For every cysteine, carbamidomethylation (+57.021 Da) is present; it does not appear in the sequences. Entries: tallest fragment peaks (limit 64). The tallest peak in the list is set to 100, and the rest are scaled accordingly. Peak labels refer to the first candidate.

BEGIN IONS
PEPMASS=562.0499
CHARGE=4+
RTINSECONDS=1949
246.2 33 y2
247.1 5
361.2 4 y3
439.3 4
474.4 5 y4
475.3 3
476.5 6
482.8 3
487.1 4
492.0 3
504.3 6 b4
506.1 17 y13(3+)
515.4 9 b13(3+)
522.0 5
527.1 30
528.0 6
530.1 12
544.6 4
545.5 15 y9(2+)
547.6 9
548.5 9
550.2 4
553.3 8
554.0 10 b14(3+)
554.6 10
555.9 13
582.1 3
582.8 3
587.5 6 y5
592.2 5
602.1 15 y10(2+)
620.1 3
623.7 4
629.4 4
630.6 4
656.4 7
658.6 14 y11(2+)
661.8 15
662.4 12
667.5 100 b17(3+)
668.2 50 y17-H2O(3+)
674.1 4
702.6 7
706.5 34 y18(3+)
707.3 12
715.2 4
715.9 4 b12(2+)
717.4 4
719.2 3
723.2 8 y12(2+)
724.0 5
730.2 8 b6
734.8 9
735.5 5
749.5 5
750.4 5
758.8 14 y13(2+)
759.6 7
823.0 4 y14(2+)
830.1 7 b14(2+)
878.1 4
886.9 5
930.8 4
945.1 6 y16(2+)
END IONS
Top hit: KPMFPEAELLHHIDIIDAR (confidence 0.99)
Precursor mass error: -0.9 ppm; Matched intensity: 57%; Residues the ladder does not order: P2-M3, A18-R19

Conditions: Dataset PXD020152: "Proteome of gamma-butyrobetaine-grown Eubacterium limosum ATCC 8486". Organism of origin: Eubacterium limosum. The sample: strain: ATCC 8486; genome: CP019962.1; material: cells; treatment: gamma-butyrobetaine as growth substrate; dose: 50 mM; medium: defined anaerobic low salt medium. enzyme=trypsin. Instrument = Orbitrap Fusion. Fragments were measured at unit resolution, so match them within 0.5 m/z.